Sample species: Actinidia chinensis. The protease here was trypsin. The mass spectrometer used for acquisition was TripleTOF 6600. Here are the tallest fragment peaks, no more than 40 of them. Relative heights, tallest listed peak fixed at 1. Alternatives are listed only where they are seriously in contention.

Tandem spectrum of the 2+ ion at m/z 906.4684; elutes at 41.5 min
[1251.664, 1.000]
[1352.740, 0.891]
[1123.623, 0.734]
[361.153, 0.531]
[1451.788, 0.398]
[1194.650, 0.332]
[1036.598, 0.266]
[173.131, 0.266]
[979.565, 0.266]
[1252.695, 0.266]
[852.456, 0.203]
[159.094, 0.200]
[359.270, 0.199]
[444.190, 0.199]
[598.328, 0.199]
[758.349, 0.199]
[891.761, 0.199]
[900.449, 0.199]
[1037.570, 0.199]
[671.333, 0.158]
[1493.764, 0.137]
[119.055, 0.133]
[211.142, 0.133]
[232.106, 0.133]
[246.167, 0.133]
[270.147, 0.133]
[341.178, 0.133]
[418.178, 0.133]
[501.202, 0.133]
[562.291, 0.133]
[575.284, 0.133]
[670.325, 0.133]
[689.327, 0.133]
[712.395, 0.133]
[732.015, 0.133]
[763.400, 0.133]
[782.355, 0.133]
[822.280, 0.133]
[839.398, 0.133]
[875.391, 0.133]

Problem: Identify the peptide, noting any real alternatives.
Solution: {"TVC(+57.02)VTGASGYIASWLVK": "very high"}

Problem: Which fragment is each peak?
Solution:
159.094  imm W
173.131  a(2)
359.270  y(3)
361.153  b(3)
418.178  internal C(+57.02)VTG
689.327  b(7)
758.349  b(8)-18
979.565  y(8)
1036.598  y(9)
1123.623  y(10)
1194.650  y(11)
1251.664  y(12)
1352.740  y(13)
1451.788  y(14)

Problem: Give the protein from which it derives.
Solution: Dihydroflavonol 4-reductase (CEY00_Acc30377, A0A2R6PFV5), residues 7 to 23; it is shared, with other genes numbering 1.

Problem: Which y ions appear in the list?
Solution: y3, y8, y9, y10, y11, y12, y13 and y14.

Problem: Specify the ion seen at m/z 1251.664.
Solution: m/z: 1251.664 | Ion: y(12) | Description: the last 12 residues (GASGYIASWLVK), charge 1+